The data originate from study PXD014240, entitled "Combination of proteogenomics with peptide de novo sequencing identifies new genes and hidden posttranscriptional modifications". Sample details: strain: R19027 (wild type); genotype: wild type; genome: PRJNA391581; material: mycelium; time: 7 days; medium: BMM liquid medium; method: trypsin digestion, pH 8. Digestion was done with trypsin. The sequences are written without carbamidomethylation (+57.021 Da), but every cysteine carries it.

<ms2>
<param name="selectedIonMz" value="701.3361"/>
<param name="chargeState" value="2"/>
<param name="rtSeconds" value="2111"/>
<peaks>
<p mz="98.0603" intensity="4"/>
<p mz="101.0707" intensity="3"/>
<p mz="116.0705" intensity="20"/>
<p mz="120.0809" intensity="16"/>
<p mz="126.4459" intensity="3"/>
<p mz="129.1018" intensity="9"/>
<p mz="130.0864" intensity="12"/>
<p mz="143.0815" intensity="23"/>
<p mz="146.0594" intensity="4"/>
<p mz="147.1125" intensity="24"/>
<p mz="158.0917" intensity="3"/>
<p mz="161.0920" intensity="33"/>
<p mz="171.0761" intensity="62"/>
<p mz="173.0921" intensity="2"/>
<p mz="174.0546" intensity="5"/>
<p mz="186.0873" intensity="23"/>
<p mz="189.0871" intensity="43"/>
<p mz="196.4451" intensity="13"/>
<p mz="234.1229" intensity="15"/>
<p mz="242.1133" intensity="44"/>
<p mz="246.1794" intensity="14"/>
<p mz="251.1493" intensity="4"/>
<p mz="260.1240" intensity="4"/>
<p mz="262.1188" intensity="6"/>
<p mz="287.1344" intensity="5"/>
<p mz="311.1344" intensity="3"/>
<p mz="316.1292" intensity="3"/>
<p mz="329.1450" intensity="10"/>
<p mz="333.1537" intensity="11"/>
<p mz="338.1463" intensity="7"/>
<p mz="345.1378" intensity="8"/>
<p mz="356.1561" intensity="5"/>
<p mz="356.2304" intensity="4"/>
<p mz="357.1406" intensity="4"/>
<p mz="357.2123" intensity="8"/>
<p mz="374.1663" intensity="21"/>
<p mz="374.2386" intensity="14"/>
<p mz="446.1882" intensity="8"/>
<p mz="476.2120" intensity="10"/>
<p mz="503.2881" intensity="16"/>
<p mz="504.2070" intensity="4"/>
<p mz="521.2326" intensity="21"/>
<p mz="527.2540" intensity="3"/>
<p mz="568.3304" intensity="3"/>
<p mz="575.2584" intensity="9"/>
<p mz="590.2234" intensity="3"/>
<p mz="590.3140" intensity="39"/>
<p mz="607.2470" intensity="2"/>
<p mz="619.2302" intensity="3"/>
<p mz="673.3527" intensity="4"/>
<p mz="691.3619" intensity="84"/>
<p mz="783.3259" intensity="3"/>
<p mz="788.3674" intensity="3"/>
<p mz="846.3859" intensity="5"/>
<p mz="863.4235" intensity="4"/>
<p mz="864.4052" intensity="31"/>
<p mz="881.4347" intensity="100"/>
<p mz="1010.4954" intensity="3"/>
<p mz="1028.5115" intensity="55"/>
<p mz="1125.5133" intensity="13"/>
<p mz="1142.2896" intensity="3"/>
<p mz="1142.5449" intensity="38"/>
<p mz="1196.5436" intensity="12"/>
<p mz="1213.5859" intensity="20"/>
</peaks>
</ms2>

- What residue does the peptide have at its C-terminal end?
  The residue is lysine (K).

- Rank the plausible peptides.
  STANFW(+3.99)TSEQVK
Probability correct: 90%
Close rivals: none close

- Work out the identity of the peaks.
  y1 = 147.1125, y2 = 246.1794, y3 = 374.2386, y5 = 590.3140, y6 = 691.3619, y7 = 881.4347, y8 = 1028.5115, y9 = 1142.5449, y10 = 1213.5859, b2 = 189.0871, b3 = 260.1240, b4 = 374.1663, b5 = 521.2326, y1-H2O = 129.1018, y1-NH3 = 130.0864, y3-H2O = 356.2304, y3-NH3 = 357.2123, y6-H2O = 673.3527, y7-H2O = 863.4235, y7-NH3 = 864.4052, y8-H2O = 1010.4954, y9-NH3 = 1125.5133, b2-H2O = 171.0761, b3-H2O = 242.1133, b4-H2O = 356.1561, b4-NH3 = 357.1406, b5-NH3 = 504.2070, a2 = 161.0920, int(AN-CO) = 158.0917, int(TA) = 173.0921, int(AN) = 186.0873, int(NF-CO) = 234.1229, int(NF) = 262.1188, int(TAN) = 287.1344, int(ANF) = 333.1537, int(SEQ) = 345.1378, int(TSEQ) = 446.1882, imm. Q = 101.0707, imm. F = 120.0809

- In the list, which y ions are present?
  y1, y2, y3, y5, y6, y7, y8, y9 and y10.

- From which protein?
  tyrosinase (SMACR_01459, A0A8S8ZTB1), residues 430 to 441.